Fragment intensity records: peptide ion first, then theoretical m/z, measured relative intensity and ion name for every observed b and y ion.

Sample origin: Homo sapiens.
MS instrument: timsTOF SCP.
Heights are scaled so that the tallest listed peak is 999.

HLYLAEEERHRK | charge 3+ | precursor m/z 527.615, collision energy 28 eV
251.150 Th, 76 (b_2)
363.212 Th, 577 (y_5++)
364.192 Th, 523 (b_6++)
414.214 Th, 270 (b_3)
427.733 Th, 999 (y_6++)
440.273 Th, 447 (y_3)
493.235 Th, 35 (b_8++)
527.298 Th, 292 (b_4)
527.773 Th, 212 (y_8++)
584.315 Th, 292 (y_9++)
596.374 Th, 228 (y_4)
598.335 Th, 108 (b_5)
639.815 Th, 241 (b_10++)
665.847 Th, 872 (y_10++)
722.389 Th, 720 (y_11++)
727.377 Th, 250 (b_6)
1054.539 Th, 32 (y_8)

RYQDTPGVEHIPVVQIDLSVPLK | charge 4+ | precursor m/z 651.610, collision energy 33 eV
320.172 Th, 386 (b_2)
357.250 Th, 415 (y_3)
448.230 Th, 695 (b_3)
456.318 Th, 555 (y_4)
506.806 Th, 853 (y_9++)
543.350 Th, 812 (y_5)
563.257 Th, 333 (b_4)
592.278 Th, 999 (b_10++)
648.820 Th, 614 (b_11++)
656.434 Th, 742 (y_6)
664.305 Th, 461 (b_5)
697.347 Th, 596 (b_12++)
746.881 Th, 456 (b_13++)
771.461 Th, 719 (y_7)
796.415 Th, 456 (b_14++)
818.379 Th, 409 (b_7)
860.444 Th, 841 (b_15++)
884.545 Th, 450 (y_8)
917.448 Th, 187 (b_8)
1012.604 Th, 216 (y_9)
1046.490 Th, 427 (b_9)
1183.549 Th, 374 (b_10)
1296.633 Th, 380 (b_11)

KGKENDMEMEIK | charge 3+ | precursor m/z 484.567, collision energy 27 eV
260.197 Th, 999 (y_2)
389.239 Th, 573 (y_3)
443.261 Th, 473 (b_4)
466.711 Th, 513 (b_8++)
520.280 Th, 766 (y_4)
532.231 Th, 873 (b_9++)
557.304 Th, 233 (b_5)
596.752 Th, 526 (b_10++)
649.323 Th, 799 (y_5)
662.300 Th, 506 (y_11++)
672.331 Th, 573 (b_6)
780.363 Th, 280 (y_6)
895.390 Th, 879 (y_7)
932.414 Th, 380 (b_8)
1192.497 Th, 280 (b_10)

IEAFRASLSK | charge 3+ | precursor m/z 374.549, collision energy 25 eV
234.145 Th, 999 (y_2)
347.229 Th, 643 (y_3)
434.261 Th, 630 (y_4)
440.256 Th, 751 (y_8++)
504.777 Th, 687 (y_9++)
505.298 Th, 585 (y_5)
617.341 Th, 382 (b_5)
661.399 Th, 477 (y_6)
688.378 Th, 382 (b_6)
775.410 Th, 763 (b_7)
808.468 Th, 331 (y_7)
879.505 Th, 369 (y_8)

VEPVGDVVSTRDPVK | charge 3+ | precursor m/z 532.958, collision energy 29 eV
229.118 Th, 582 (b_2)
343.234 Th, 457 (y_3)
425.239 Th, 342 (b_4)
458.261 Th, 444 (y_4)
500.793 Th, 362 (y_9++)
558.306 Th, 210 (y_10++)
586.817 Th, 539 (y_11++)
614.362 Th, 288 (y_5)
627.820 Th, 329 (b_12++)
636.351 Th, 352 (y_12++)
684.878 Th, 999 (y_13++)
696.356 Th, 95 (b_7)
715.410 Th, 85 (y_6)
749.399 Th, 200 (y_14++)
802.442 Th, 112 (y_7)
901.510 Th, 190 (y_8)
1000.579 Th, 166 (y_9)
1172.627 Th, 278 (y_11)
1271.695 Th, 186 (y_12)

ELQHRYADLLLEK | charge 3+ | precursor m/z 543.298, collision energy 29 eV
276.155 Th, 69 (y_2)
371.193 Th, 469 (b_3)
389.239 Th, 386 (y_3)
502.324 Th, 358 (y_4)
507.244 Th, 999 (b_8++)
508.251 Th, 799 (b_4)
560.822 Th, 730 (y_9++)
563.786 Th, 717 (b_9++)
615.408 Th, 572 (y_5)
620.328 Th, 792 (b_10++)
629.351 Th, 827 (y_10++)
664.353 Th, 317 (b_5)
693.380 Th, 599 (y_11++)
730.435 Th, 772 (y_6)
741.391 Th, 386 (b_12++)
801.472 Th, 152 (y_7)
898.453 Th, 413 (b_7)
1013.480 Th, 427 (b_8)
1126.564 Th, 675 (b_9)

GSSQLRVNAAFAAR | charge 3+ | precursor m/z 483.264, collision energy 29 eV
317.193 Th, 600 (y_3)
421.728 Th, 994 (b_8++)
457.246 Th, 591 (b_9++)
464.262 Th, 657 (y_4)
488.278 Th, 680 (y_9++)
535.299 Th, 478 (y_5)
544.820 Th, 990 (y_10++)
606.336 Th, 202 (y_6)
608.849 Th, 422 (y_11++)
629.337 Th, 356 (b_6)
637.336 Th, 277 (b_13++)
652.365 Th, 999 (y_12++)
720.379 Th, 394 (y_7)
819.447 Th, 446 (y_8)
842.448 Th, 42 (b_8)
913.485 Th, 235 (b_9)
984.522 Th, 300 (b_10)

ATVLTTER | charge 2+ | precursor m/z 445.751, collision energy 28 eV
405.209 Th, 289 (y_3)
506.257 Th, 999 (y_4)
619.341 Th, 867 (y_5)
718.409 Th, 683 (y_6)
819.457 Th, 262 (y_7)

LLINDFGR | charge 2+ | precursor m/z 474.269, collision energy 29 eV
227.175 Th, 459 (b_2)
340.259 Th, 279 (b_3)
379.209 Th, 778 (y_3)
494.236 Th, 287 (y_4)
608.279 Th, 893 (y_5)
721.363 Th, 999 (y_6)
834.447 Th, 360 (y_7)

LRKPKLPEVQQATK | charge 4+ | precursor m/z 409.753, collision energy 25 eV
248.160 Th, 700 (y_2)
270.192 Th, 504 (b_2)
312.221 Th, 392 (b_5++)
319.198 Th, 999 (y_3)
368.763 Th, 455 (b_6++)
398.287 Th, 588 (b_3)
417.290 Th, 446 (b_7++)
447.256 Th, 509 (y_4)
481.811 Th, 984 (b_8++)
495.340 Th, 181 (b_4)
531.345 Th, 632 (b_9++)
575.315 Th, 485 (y_5)
623.435 Th, 504 (b_5)
674.383 Th, 534 (y_6)
736.519 Th, 284 (b_6)

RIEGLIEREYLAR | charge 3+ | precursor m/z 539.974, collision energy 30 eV
326.177 Th, 564 (y_5++)
359.240 Th, 578 (y_3)
399.235 Th, 392 (b_3)
404.227 Th, 985 (y_6++)
456.257 Th, 999 (b_4)
468.749 Th, 920 (y_7++)
522.303 Th, 585 (y_4)
548.809 Th, 906 (b_9++)
569.341 Th, 785 (b_5)
630.341 Th, 806 (b_10++)
651.346 Th, 621 (y_5)
674.865 Th, 521 (y_11++)
686.883 Th, 642 (b_11++)
722.401 Th, 749 (b_12++)
731.407 Th, 714 (y_12++)
811.467 Th, 400 (b_7)

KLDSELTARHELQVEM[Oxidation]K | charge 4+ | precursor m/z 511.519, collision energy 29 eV
242.186 Th, 726 (b_2)
382.205 Th, 769 (y_6++)
423.191 Th, 216 (y_3)
444.245 Th, 525 (b_4)
522.259 Th, 633 (y_4)
573.288 Th, 676 (b_5)
640.833 Th, 891 (b_11++)
650.318 Th, 719 (y_5)
697.375 Th, 999 (b_12++)
761.405 Th, 474 (b_13++)
763.402 Th, 453 (y_6)
843.928 Th, 891 (y_14++)
901.441 Th, 402 (y_15++)